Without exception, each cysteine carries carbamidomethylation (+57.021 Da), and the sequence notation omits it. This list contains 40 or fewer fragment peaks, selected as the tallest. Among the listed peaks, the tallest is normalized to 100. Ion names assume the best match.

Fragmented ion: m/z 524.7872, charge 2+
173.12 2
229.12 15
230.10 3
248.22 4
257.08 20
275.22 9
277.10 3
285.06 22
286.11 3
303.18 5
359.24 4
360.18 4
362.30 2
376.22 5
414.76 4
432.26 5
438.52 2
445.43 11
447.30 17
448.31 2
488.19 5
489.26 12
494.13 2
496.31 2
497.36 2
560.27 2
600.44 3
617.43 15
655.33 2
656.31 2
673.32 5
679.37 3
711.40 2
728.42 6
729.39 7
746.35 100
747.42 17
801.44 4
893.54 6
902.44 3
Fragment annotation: 248.22 = y2 +TK, 376.22 = y3 +Q, 489.26 = y4 +L, 617.43 = y5 +Q, 746.35 = y6 +E, 893.54 = y7 +F, 447.30 = y7^2, 303.18 = b2 +(ac)-LF, 432.26 = b3 +E, 560.27 = b4 +Q, 673.32 = b5 +L, 801.44 = b6 +Q, 902.44 = b7 +T, 359.24 = y3-NH3, 600.44 = y5-NH3, 728.42 = y6-H2O, 729.39 = y6-NH3, 285.06 = b2-H2O, 655.33 = b5-H2O, 275.22 = a2, 747.42 = y6 iso1
Best hit: (ac)-LFEQLQTK
Conf.: moderate, 70%
Alternatives: -

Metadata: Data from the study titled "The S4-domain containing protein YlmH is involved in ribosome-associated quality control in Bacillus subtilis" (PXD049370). Sample from Bacillus subtilis subsp. subtilis str. 168. Experimental condition: strain: 168; material: cells; medium: LB; extract: anti-FLAG affinity pull-down, in-gel tryptic digest. The protease here was trypsin. The mass spectrometer was Q Exactive Plus. Low-resolution MS/MS; allow 0.5 m/z on fragment masses.